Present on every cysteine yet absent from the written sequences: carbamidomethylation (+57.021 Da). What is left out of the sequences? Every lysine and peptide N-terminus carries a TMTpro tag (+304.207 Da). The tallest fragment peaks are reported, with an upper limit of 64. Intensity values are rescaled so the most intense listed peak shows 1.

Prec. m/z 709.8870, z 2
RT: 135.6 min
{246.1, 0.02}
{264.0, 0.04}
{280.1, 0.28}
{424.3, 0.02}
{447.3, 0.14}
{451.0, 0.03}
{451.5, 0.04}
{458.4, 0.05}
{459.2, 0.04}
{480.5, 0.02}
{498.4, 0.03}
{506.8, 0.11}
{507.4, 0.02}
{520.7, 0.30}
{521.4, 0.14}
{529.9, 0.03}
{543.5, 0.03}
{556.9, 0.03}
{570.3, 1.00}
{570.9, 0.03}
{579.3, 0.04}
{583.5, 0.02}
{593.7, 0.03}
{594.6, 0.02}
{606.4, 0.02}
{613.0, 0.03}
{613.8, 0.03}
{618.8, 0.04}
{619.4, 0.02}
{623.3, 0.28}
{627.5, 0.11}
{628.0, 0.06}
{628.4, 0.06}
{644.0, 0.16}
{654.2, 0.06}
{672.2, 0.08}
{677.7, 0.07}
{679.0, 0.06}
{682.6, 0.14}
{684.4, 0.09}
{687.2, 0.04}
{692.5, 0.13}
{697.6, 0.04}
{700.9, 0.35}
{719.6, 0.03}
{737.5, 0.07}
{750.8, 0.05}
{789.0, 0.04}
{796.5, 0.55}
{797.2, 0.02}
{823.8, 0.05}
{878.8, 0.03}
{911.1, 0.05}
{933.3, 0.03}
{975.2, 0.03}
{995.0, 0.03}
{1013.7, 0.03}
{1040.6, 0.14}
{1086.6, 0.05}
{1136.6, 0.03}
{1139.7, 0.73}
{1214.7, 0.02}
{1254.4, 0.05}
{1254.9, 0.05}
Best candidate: TYINPFVNF
Match confidence: very strong, 99%
Elemental formula: C63[13C]7H100N12[15N]2O17
Calculated monoisotopic mass: 1417.7566 Da
Cleavages seen: 4 of 8
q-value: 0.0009
Protein match: Protein transport protein Sec24A (Sec24a, Q3U2P1)
Protein positions: 433-441
Protein's organism: Mus musculus
Neutral mass: 1417.759 Da
Termini: one end was not made by the enzyme
Residues the ladder does not order: T1-I3, P5-F6, N8-F9
What each peak is: 280.1 (y2) | 606.4 (y5-NH3) | 623.3 (y5) | 682.6 (b3) | 700.9 (p-H2O^2+) | 737.5 (y6) | 796.5 (b4) | 1040.6 (b6) | 1139.7 (b7)

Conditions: Species of origin: Mus musculus. Sample conditions: material: retina; mixed conditions: nine mouse strains at 4, 12 and 18 months, both sexes, plus pooled carrier channel. Digestion: trypsin. Note that the data were acquired on Orbitrap Eclipse with CID fragmentation. Fragments were measured at unit resolution, so match them within 0.5 m/z.